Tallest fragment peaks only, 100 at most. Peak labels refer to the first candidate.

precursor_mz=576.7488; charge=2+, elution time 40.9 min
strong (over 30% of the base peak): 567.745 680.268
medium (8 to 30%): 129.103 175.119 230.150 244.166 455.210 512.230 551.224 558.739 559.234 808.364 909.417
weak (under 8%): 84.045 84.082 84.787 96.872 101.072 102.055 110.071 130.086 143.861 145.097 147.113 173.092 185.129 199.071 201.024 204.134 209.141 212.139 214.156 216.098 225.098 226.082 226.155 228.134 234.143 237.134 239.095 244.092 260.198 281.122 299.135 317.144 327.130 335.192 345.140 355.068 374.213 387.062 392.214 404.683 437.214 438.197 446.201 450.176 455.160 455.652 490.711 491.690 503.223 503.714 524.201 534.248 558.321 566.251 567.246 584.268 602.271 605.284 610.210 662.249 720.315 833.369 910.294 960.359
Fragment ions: E-H2O immonium = 84.05; K-NH3 immonium = 84.08; a1 = 102.06; y1 = 175.12; int(TK-H2O) = 212.14; a2 = 216.10; b2-H2O = 226.08; int(TK) = 230.15; b2 = 244.09; a3 = 317.14; b3-H2O = 327.13; b3 = 345.14; y6^2 = 404.68; y7-H2O^2 = 446.20; y3 = 450.18; y7^2 = 455.21; y8-H2O^2 = 503.22; y8-NH3^2 = 503.71; y8^2 = 512.23; y4 = 551.22; prec-H2O^2 = 567.75; b5-H2O = 584.27; b5 = 602.27; y5-H2O = 662.25; y5 = 680.27; y6 = 808.36; y7 = 909.42; b8-H2O = 960.36
Peptide call: ENTKETC(cam)DR
How sure: good, 90%
Chemical formula: C43H73N15O20S | Theoretical neutral mass: 1151.4877 Da | Mass error: -4.0 ppm | Bond coverage: 7 of 8 | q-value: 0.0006 | Observed mass: 1151.483 Da

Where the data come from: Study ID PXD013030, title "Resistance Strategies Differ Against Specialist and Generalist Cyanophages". Sample details: organism: Synechococcus; treatment: cyanophage infection. The protease used was trypsin. Recorded with HCD fragmentation (instrument: Q Exactive).